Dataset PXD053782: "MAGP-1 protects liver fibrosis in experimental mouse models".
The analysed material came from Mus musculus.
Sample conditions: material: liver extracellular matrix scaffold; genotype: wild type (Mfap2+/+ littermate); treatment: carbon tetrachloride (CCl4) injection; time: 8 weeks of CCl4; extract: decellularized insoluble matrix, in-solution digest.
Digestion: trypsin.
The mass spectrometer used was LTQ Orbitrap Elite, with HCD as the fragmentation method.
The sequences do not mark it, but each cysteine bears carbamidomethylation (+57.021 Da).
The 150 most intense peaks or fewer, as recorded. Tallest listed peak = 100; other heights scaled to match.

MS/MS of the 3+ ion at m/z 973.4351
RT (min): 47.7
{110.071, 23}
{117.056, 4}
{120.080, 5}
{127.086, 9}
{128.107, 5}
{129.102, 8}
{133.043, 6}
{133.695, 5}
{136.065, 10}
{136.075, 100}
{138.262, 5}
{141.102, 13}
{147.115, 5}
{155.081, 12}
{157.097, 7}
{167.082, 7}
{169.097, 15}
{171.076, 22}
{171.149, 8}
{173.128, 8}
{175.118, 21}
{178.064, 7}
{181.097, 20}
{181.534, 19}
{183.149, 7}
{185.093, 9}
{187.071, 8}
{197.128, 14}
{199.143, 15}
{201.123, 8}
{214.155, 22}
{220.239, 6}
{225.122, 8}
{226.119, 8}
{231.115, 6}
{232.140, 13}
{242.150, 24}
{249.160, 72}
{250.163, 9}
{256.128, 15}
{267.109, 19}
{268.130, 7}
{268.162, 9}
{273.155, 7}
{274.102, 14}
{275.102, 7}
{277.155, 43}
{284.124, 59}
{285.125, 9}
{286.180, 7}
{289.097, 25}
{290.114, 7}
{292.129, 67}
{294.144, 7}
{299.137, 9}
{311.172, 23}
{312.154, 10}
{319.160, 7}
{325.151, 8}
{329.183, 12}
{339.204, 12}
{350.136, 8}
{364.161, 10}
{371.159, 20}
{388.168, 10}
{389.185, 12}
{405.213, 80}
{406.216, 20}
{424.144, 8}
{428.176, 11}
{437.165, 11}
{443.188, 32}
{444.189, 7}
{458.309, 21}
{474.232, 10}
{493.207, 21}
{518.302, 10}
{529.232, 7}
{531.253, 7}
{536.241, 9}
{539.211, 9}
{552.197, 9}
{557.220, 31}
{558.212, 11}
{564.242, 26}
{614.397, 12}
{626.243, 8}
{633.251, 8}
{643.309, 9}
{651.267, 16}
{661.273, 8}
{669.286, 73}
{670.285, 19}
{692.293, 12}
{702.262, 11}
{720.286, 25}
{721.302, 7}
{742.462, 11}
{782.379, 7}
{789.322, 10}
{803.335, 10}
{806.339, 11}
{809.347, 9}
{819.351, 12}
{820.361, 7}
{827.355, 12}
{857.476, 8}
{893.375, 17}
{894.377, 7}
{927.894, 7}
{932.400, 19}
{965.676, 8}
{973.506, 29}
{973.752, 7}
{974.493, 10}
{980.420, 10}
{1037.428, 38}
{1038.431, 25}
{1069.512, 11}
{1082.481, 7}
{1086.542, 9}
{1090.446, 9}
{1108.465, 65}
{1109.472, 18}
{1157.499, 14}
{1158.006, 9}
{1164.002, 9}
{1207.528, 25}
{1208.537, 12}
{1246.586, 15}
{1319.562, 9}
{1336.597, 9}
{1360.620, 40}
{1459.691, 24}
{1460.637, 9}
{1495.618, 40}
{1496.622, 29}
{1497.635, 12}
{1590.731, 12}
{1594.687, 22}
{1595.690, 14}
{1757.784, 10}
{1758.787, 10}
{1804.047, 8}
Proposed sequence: LYQLSPADSGEYVCQVAGSSHPEHEAS (0.99)
Molecular formula: C124H184N34O46S | Monoisotopic mass: 2917.2825 Da | Error: +0.3 ppm | Intensity explained: 52% | Backbone bonds with an ion: 15 of 26 | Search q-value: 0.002 | Cleavage: one end was not made by the enzyme | Order not shown by the fragments: L1-Y2, P6-E11, C14-Q15, P22-E23, H24-S27
Peak assignments: y4+ = 443.188; y6+ = 669.286; y7+ = 806.339; y8+ = 893.375; y9+ = 980.420; y10+ = 1037.428; y11+ = 1108.465; y12+ = 1207.528; y14+ = 1495.618; y15+ = 1594.687; y16+ = 1757.784; y22++ = 1157.499; b2+ = 277.155; b3+ = 405.213; b4+ = 518.302; y6-H2O+ = 651.267; y11-H2O+ = 1090.446; y15-NH3++ = 789.322; a2+ = 249.160; internal SPA = 256.128; internal ADS = 274.102; internal PAD = 284.124; internal QLS-H2O = 311.172; internal QLS = 329.183; internal GEY = 350.136; internal HPE = 364.161; internal SPAD = 371.159; internal PADSG = 428.176; internal SGEY = 437.165; internal PEHE = 493.207; internal PADSGE = 557.220; internal PEHEA = 564.242; immonium H = 110.071; immonium C(cam) = 133.043; immonium Y = 136.075; a2+ 13C = 250.163; internal PAD 13C = 285.125; b3+ 13C = 406.216; y4+ 13C = 444.189; y6+ 13C = 670.285; y8+ 13C = 894.377; y10+ 13C = 1038.431; y11+ 13C = 1109.472; y22++ 13C = 1158.006; y12+ 13C = 1208.537; y14+ 13C = 1496.622; y14+ 13C2 = 1497.635; y15+ 13C = 1595.690; y16+ 13C = 1758.787